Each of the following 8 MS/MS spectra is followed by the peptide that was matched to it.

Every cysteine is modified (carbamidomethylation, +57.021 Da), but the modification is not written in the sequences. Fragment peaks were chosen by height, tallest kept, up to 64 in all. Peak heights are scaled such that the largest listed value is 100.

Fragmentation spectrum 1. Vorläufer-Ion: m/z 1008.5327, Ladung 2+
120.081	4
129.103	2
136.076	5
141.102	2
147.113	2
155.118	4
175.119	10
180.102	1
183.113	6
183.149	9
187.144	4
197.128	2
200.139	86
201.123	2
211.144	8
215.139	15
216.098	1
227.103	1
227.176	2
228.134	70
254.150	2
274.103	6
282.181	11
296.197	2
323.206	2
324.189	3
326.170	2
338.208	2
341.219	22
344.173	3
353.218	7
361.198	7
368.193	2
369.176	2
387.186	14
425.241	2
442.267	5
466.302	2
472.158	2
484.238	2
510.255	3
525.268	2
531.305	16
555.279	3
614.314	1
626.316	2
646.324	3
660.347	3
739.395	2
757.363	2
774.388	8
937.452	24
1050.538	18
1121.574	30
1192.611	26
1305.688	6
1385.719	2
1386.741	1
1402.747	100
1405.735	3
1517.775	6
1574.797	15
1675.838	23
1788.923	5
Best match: NIITGDPLAAIYNEGIWR - 0.99
Mods: none
Calculated monoisotopic mass: 2015.0476 Da
Precursor error: +1.6 ppm
Bonds covered: 15 of 17
Source protein: Centromere protein L (LOC118265657, A0A2H1W3H5)
Precursor neutral mass: 2015.051 Da
Peak annotations:
120.081	4 <none>
129.103	2 <none>
136.076	5 <imm. Y>
141.102	2 <none>
147.113	2 <none>
155.118	4 <none>
175.119	10 <y1>
180.102	1 <none>
183.113	6 <none>
183.149	9 <internal-PL-CO>
187.144	4 <internal-IT-CO>
197.128	2 <internal-IT-H2O>
200.139	86 <a2>
201.123	2 <none>
211.144	8 <internal-PL>
215.139	15 <internal-IT>
216.098	1 <none>
227.103	1 <none>
227.176	2 <internal-II>
228.134	70 <b2>
254.150	2 <none>
274.103	6 <internal-TGD>
282.181	11 <internal-PLA>
296.197	2 <none>
323.206	2 <b3-H2O>
324.189	3 <b3-NH3>
326.170	2 <internal-DPL>
338.208	2 <none>
341.219	22 <b3>
344.173	3 <y2-NH3>
353.218	7 <internal-PLAA>
361.198	7 <y2>
368.193	2 <none>
369.176	2 <none>
387.186	14 <internal-ITGD>
425.241	2 <b4-NH3>
442.267	5 <b4>
466.302	2 <internal-PLAAI>
472.158	2 <none>
484.238	2 <none>
510.255	3 <none>
525.268	2 <none>
531.305	16 <y4>
555.279	3 <none>
614.314	1 <b6>
626.316	2 <none>
646.324	3 <none>
660.347	3 <y5>
739.395	2 <none>
757.363	2 <y6-NH3>
774.388	8 <y6>
937.452	24 <y7>
1050.538	18 <y8>
1121.574	30 <y9>
1192.611	26 <y10>
1305.688	6 <y11>
1385.719	2 <y12-NH3>
1386.741	1 <none>
1402.747	100 <y12>
1405.735	3 <none>
1517.775	6 <y13>
1574.797	15 <y14>
1675.838	23 <y15>
1788.923	5 <y16>

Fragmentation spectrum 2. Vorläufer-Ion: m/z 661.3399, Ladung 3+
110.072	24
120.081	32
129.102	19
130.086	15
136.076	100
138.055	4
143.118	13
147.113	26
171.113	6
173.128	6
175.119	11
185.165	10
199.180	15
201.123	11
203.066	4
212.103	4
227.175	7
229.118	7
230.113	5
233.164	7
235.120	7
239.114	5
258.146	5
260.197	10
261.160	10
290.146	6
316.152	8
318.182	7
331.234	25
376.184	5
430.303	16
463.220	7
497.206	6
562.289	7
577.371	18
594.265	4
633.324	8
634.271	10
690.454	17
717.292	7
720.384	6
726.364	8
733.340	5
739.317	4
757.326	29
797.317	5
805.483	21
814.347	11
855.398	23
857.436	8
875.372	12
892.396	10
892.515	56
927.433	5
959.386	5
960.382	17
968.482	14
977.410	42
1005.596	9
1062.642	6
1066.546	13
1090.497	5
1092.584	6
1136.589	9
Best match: YPHTSGNYGLSDLFVALK - 0.95
Mods: none
Calculated monoisotopic mass: 1980.9945 Da
Precursor error: +1.7 ppm
Bonds covered: 10 of 17
Precursor neutral mass: 1980.998 Da
Peak annotations:
110.072	24 <imm. H>
120.081	32 <imm. F>
129.102	19 <y1-H2O>
130.086	15 <y1-NH3>
136.076	100 <imm. Y>
138.055	4 <none>
143.118	13 <internal-GL-CO>
147.113	26 <y1>
171.113	6 <internal-GL>
173.128	6 <internal-LS-CO>
175.119	11 <none>
185.165	10 <none>
199.180	15 <none>
201.123	11 <internal-LS>
203.066	4 <internal-SD>
212.103	4 <none>
227.175	7 <none>
229.118	7 <internal-DL>
230.113	5 <none>
233.164	7 <internal-LF-CO>
235.120	7 <internal-PH>
239.114	5 <internal-HT>
258.146	5 <internal-GLS>
260.197	10 <y2>
261.160	10 <internal-LF>
290.146	6 <none>
316.152	8 <internal-LSD>
318.182	7 <internal-FVA>
331.234	25 <y3>
376.184	5 <internal-DLF>
430.303	16 <y4>
463.220	7 <internal-SDLF>
497.206	6 <none>
562.289	7 <none>
577.371	18 <y5>
594.265	4 <internal-PHTSGN>
633.324	8 <none>
634.271	10 <none>
690.454	17 <y6>
717.292	7 <none>
720.384	6 <none>
726.364	8 <none>
733.340	5 <none>
739.317	4 <b7-H2O>
757.326	29 <b7>
797.317	5 <none>
805.483	21 <y7>
814.347	11 <none>
855.398	23 <none>
857.436	8 <none>
875.372	12 <none>
892.396	10 <none>
892.515	56 <y8>
927.433	5 <none>
959.386	5 <none>
960.382	17 <b9-NH3>
968.482	14 <none>
977.410	42 <b9>
1005.596	9 <y9>
1062.642	6 <none>
1066.546	13 <none>
1090.497	5 <b10>
1092.584	6 <none>
1136.589	9 <none>

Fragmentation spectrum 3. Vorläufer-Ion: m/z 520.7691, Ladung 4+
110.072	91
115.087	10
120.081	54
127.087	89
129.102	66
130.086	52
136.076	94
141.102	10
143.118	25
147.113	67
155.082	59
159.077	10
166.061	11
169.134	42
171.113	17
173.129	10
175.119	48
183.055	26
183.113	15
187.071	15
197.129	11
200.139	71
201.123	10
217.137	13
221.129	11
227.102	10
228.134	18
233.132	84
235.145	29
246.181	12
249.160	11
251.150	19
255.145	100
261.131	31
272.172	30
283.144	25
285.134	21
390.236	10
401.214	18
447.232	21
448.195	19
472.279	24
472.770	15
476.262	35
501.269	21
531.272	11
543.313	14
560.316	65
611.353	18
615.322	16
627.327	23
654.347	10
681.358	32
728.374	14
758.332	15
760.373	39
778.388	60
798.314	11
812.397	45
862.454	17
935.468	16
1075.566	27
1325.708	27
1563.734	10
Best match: GPEGETALHLAAAGGHHEVVK - 0.90
Mods: none
Calculated monoisotopic mass: 2079.0498 Da
Precursor error: -1.2 ppm
Bonds covered: 8 of 20
Precursor neutral mass: 2079.047 Da
Peak annotations:
110.072	91 <imm. H>
115.087	10 <none>
120.081	54 <none>
127.087	89 <a2>
129.102	66 <y1-H2O>
130.086	52 <y1-NH3>
136.076	94 <none>
141.102	10 <none>
143.118	25 <none>
147.113	67 <y1>
155.082	59 <b2>
159.077	10 <none>
166.061	11 <none>
169.134	42 <none>
171.113	17 <none>
173.129	10 <y3++>
175.119	48 <none>
183.055	26 <none>
183.113	15 <none>
187.071	15 <none>
197.129	11 <none>
200.139	71 <none>
201.123	10 <none>
217.137	13 <none>
221.129	11 <none>
227.102	10 <none>
228.134	18 <none>
233.132	84 <none>
235.145	29 <none>
246.181	12 <y2>
249.160	11 <none>
251.150	19 <none>
255.145	100 <none>
261.131	31 <none>
272.172	30 <none>
283.144	25 <none>
285.134	21 <none>
390.236	10 <none>
401.214	18 <none>
447.232	21 <none>
448.195	19 <none>
472.279	24 <none>
472.770	15 <none>
476.262	35 <none>
501.269	21 <none>
531.272	11 <none>
543.313	14 <none>
560.316	65 <none>
611.353	18 <y5>
615.322	16 <none>
627.327	23 <none>
654.347	10 <y13-H2O++>
681.358	32 <none>
728.374	14 <none>
758.332	15 <none>
760.373	39 <none>
778.388	60 <none>
798.314	11 <none>
812.397	45 <none>
862.454	17 <y8>
935.468	16 <none>
1075.566	27 <y11>
1325.708	27 <y13>
1563.734	10 <none>

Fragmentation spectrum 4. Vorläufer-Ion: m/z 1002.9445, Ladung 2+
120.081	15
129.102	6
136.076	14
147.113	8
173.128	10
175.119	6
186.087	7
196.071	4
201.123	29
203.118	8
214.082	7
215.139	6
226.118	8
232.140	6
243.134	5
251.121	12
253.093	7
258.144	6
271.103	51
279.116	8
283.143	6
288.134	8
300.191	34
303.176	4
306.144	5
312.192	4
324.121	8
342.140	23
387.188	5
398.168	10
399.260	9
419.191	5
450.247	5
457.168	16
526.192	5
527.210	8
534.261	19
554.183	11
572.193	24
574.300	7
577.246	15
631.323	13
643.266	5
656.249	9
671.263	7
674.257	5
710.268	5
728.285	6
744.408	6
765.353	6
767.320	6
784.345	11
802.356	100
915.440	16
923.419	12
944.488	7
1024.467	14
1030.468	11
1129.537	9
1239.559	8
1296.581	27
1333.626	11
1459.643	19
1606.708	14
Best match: FMYTGSCDVAELGPCGLK - 0.90
Mods: only the fixed ones
Calculated monoisotopic mass: 2003.8791 Da
Precursor error: -2.3 ppm
Bonds covered: 6 of 17
Precursor neutral mass: 2003.874 Da
Peak annotations:
120.081	15 <imm. F>
129.102	6 <y1-H2O>
136.076	14 <imm. Y>
147.113	8 <y1>
173.128	10 <none>
175.119	6 <none>
186.087	7 <none>
196.071	4 <none>
201.123	29 <none>
203.118	8 <none>
214.082	7 <none>
215.139	6 <none>
226.118	8 <none>
232.140	6 <none>
243.134	5 <none>
251.121	12 <a2>
253.093	7 <none>
258.144	6 <none>
271.103	51 <none>
279.116	8 <b2>
283.143	6 <none>
288.134	8 <none>
300.191	34 <y3-NH3>
303.176	4 <none>
306.144	5 <none>
312.192	4 <none>
324.121	8 <none>
342.140	23 <none>
387.188	5 <none>
398.168	10 <none>
399.260	9 <none>
419.191	5 <none>
450.247	5 <none>
457.168	16 <none>
526.192	5 <none>
527.210	8 <none>
534.261	19 <none>
554.183	11 <none>
572.193	24 <none>
574.300	7 <y5>
577.246	15 <none>
631.323	13 <y6>
643.266	5 <none>
656.249	9 <none>
671.263	7 <none>
674.257	5 <none>
710.268	5 <none>
728.285	6 <none>
744.408	6 <y7>
765.353	6 <none>
767.320	6 <none>
784.345	11 <none>
802.356	100 <none>
915.440	16 <none>
923.419	12 <none>
944.488	7 <y9>
1024.467	14 <none>
1030.468	11 <none>
1129.537	9 <none>
1239.559	8 <none>
1296.581	27 <none>
1333.626	11 <none>
1459.643	19 <none>
1606.708	14 <none>

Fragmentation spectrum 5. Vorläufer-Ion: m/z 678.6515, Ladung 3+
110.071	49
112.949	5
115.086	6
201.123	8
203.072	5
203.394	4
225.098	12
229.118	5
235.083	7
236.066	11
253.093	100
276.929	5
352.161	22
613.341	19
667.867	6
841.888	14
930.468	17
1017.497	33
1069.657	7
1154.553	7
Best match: DHVGQNTQHSTTDSHITR - 0.90
Mods: none
Calculated monoisotopic mass: 2032.9311 Da
Precursor error: +0.8 ppm
Bonds covered: 6 of 17
Precursor neutral mass: 2032.933 Da
Peak annotations:
110.071	49 <imm. H>
112.949	5 <none>
115.086	6 <none>
201.123	8 <none>
203.072	5 <none>
203.394	4 <none>
225.098	12 <a2>
229.118	5 <none>
235.083	7 <b2-H2O>
236.066	11 <none>
253.093	100 <b2>
276.929	5 <none>
352.161	22 <b3>
613.341	19 <y5>
667.867	6 <none>
841.888	14 <y15++>
930.468	17 <y8>
1017.497	33 <y9>
1069.657	7 <none>
1154.553	7 <y10>

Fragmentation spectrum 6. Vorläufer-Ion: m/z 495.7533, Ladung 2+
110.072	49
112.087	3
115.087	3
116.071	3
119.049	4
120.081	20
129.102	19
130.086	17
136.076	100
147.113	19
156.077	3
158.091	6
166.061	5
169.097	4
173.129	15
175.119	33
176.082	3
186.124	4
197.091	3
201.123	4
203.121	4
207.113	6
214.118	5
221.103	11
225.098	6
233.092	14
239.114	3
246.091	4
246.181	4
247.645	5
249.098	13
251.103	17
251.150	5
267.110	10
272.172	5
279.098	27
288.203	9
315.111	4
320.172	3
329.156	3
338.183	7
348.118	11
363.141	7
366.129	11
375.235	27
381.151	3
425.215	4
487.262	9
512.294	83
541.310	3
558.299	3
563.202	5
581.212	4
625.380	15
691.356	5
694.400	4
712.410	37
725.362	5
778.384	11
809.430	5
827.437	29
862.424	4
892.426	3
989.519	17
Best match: YDSIHSIR - 0.99
Mods: none
Calculated monoisotopic mass: 989.4930 Da
Precursor error: -1.0 ppm
Bonds covered: 7 of 7
Precursor neutral mass: 989.492 Da
Peak annotations:
110.072	49 <imm. H>
112.087	3 <imm. R-NH3>
115.087	3 <none>
116.071	3 <none>
119.049	4 <none>
120.081	20 <none>
129.102	19 <none>
130.086	17 <none>
136.076	100 <imm. Y>
147.113	19 <none>
156.077	3 <none>
158.091	6 <y1-NH3>
166.061	5 <none>
169.097	4 <none>
173.129	15 <internal-SI-CO>
175.119	33 <y1>
176.082	3 <none>
186.124	4 <none>
197.091	3 <none>
201.123	4 <internal-SI>
203.121	4 <none>
207.113	6 <none>
214.118	5 <none>
221.103	11 <none>
225.098	6 <internal-HS>
233.092	14 <none>
239.114	3 <none>
246.091	4 <none>
246.181	4 <none>
247.645	5 <y4-H2O++>
249.098	13 <none>
251.103	17 <a2>
251.150	5 <internal-IH>
267.110	10 <none>
272.172	5 <none>
279.098	27 <b2>
288.203	9 <y2>
315.111	4 <none>
320.172	3 <internal-SIH-H2O>
329.156	3 <none>
338.183	7 <internal-SIH>
348.118	11 <b3-H2O>
363.141	7 <none>
366.129	11 <b3>
375.235	27 <y3>
381.151	3 <none>
425.215	4 <internal-SIHS>
487.262	9 <none>
512.294	83 <y4>
541.310	3 <none>
558.299	3 <none>
563.202	5 <none>
581.212	4 <none>
625.380	15 <y5>
691.356	5 <none>
694.400	4 <y6-H2O>
712.410	37 <y6>
725.362	5 <none>
778.384	11 <none>
809.430	5 <y7-H2O>
827.437	29 <y7>
862.424	4 <none>
892.426	3 <none>
989.519	17 <none>

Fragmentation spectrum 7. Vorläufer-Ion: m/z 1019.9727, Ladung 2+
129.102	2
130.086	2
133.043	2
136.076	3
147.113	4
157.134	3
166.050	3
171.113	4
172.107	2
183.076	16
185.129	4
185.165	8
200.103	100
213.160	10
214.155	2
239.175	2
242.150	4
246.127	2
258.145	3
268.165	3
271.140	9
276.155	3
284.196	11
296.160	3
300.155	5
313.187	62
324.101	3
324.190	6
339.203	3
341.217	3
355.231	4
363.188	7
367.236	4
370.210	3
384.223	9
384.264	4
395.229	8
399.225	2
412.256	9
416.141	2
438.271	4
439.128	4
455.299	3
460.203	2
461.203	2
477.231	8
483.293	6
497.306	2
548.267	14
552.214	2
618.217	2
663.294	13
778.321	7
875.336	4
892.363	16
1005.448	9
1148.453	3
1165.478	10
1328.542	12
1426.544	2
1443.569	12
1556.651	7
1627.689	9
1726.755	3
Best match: AQLVALDYCINDDANSEK - 0.99
Mods: only the fixed ones
Calculated monoisotopic mass: 2037.9313 Da
Precursor error: -0.2 ppm
Bonds covered: 16 of 17
Source protein: Glycine N-methyltransferase (LOC118263254, A0A2H1X293)
Precursor neutral mass: 2037.931 Da
Peak annotations:
129.102	2 <y1-H2O>
130.086	2 <y1-NH3>
133.043	2 <imm. C(cam)>
136.076	3 <imm. Y>
147.113	4 <y1>
157.134	3 <internal-AL-CO>
166.050	3 <none>
171.113	4 <internal-VA>
172.107	2 <a2>
183.076	16 <b2-NH3>
185.129	4 <internal-AL>
185.165	8 <internal-LV-CO>
200.103	100 <b2>
213.160	10 <internal-LV>
214.155	2 <internal-QL-CO>
239.175	2 <none>
242.150	4 <internal-QL>
246.127	2 <none>
258.145	3 <y2-H2O>
268.165	3 <none>
271.140	9 <none>
276.155	3 <y2>
284.196	11 <internal-LVA>
296.160	3 <b3-NH3>
300.155	5 <internal-ALD>
313.187	62 <b3>
324.101	3 <internal-YC>
324.190	6 <none>
339.203	3 <none>
341.217	3 <internal-QLV>
355.231	4 <none>
363.188	7 <y3>
367.236	4 <none>
370.210	3 <none>
384.223	9 <none>
384.264	4 <none>
395.229	8 <b4-NH3>
399.225	2 <internal-VALD>
412.256	9 <b4>
416.141	2 <internal-NDDA>
438.271	4 <none>
439.128	4 <internal-DYC>
455.299	3 <a5>
460.203	2 <y4-NH3>
461.203	2 <none>
477.231	8 <y4>
483.293	6 <b5>
497.306	2 <none>
548.267	14 <y5>
552.214	2 <internal-LDYC>
618.217	2 <none>
663.294	13 <y6>
778.321	7 <y7>
875.336	4 <y8-NH3>
892.363	16 <y8>
1005.448	9 <y9>
1148.453	3 <y10-NH3>
1165.478	10 <y10>
1328.542	12 <y11>
1426.544	2 <y12-NH3>
1443.569	12 <y12>
1556.651	7 <y13>
1627.689	9 <y14>
1726.755	3 <y15>

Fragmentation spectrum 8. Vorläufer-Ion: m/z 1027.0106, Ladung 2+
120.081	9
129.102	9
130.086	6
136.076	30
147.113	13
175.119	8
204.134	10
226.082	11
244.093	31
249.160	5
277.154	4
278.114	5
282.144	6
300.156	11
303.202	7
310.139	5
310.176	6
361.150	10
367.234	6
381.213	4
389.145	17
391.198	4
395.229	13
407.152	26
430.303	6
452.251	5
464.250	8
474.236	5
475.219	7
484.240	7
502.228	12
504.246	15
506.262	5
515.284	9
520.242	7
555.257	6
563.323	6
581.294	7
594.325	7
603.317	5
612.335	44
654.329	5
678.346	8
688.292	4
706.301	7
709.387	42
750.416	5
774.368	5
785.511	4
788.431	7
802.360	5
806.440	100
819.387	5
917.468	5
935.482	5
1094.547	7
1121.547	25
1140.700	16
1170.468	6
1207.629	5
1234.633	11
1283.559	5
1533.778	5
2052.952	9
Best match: ENYIADLLGEEPPPPDVGK - 0.99
Mods: none
Calculated monoisotopic mass: 2052.0052 Da
Precursor error: +0.7 ppm
Bonds covered: 14 of 18
Precursor neutral mass: 2052.007 Da
Peak annotations:
120.081	9 <none>
129.102	9 <y1-H2O>
130.086	6 <y1-NH3>
136.076	30 <imm. Y>
147.113	13 <y1>
175.119	8 <none>
204.134	10 <y2>
226.082	11 <b2-H2O>
244.093	31 <b2>
249.160	5 <internal-YI-CO>
277.154	4 <internal-YI>
278.114	5 <internal-NY>
282.144	6 <none>
300.156	11 <internal-IAD>
303.202	7 <y3>
310.139	5 <internal-PPD>
310.176	6 <none>
361.150	10 <none>
367.234	6 <none>
381.213	4 <none>
389.145	17 <b3-H2O>
391.198	4 <internal-NYI>
395.229	13 <none>
407.152	26 <b3>
430.303	6 <none>
452.251	5 <none>
464.250	8 <none>
474.236	5 <none>
475.219	7 <none>
484.240	7 <none>
502.228	12 <b4-H2O>
504.246	15 <internal-PPPPD>
506.262	5 <internal-PPPDV>
515.284	9 <y5>
520.242	7 <b4>
555.257	6 <none>
563.323	6 <none>
581.294	7 <none>
594.325	7 <y6-H2O>
603.317	5 <internal-PPPPDV>
612.335	44 <y6>
654.329	5 <none>
678.346	8 <none>
688.292	4 <b6-H2O>
706.301	7 <b6>
709.387	42 <y7>
750.416	5 <none>
774.368	5 <none>
785.511	4 <none>
788.431	7 <y8-H2O>
802.360	5 <b7-NH3>
806.440	100 <y8>
819.387	5 <b7>
917.468	5 <y9-H2O>
935.482	5 <y9>
1094.547	7 <none>
1121.547	25 <y11>
1140.700	16 <none>
1170.468	6 <none>
1207.629	5 <none>
1234.633	11 <y12>
1283.559	5 <none>
1533.778	5 <y15>
2052.952	9 <none>

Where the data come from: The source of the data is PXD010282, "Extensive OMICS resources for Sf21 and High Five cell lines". Organisms in this study: Spodoptera frugiperda and Trichoplusia ni. Protein digestion was performed with trypsin. The peak lists were processed by MaxQuant, which moves fragments of known charge to their 1+ m/z.